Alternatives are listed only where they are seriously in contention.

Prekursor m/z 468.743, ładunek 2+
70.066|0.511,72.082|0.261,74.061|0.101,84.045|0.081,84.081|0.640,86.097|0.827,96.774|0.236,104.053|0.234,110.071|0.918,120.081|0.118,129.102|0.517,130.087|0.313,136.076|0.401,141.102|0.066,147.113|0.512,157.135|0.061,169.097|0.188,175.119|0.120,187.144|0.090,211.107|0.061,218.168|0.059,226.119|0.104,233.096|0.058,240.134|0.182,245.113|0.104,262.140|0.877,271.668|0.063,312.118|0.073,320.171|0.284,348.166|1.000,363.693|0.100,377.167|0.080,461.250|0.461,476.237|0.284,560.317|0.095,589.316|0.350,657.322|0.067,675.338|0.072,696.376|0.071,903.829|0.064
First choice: LN(-17.03)HLVDDK - 75%
Measured neutral mass: 935.471 Da
Ions assigned:
immonium V	72.082
immonium K-NH3	84.081
immonium L/I	86.097
immonium H	110.071
y(1)-H2O+	129.102
y(1)-NH3+	130.087
y(1)+	147.113
b(2)+	211.107
y(2)-NH3+	245.113
y(2)+	262.140
a(3)+	320.171
b(3)+	348.166
y(6)++	363.693
y(3)+	377.167
b(4)+	461.250
y(4)+	476.237
b(5)+	560.317
y(5)+	589.316
b(6)+	675.338

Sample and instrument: Species in the dataset: Escherichia coli and Bacillus subtilis subsp. subtilis 6051-HGW. Recorded for this sample: strain: K12; material: cells; medium: M9 minimal medium with glucose; treatment: glucose-2-13C labeling; dose: 0% 13C2 glucose (natural abundance). Digest: trypsin. For these measurements the instrument was Q Exactive Plus and fragmentation was done by HCD.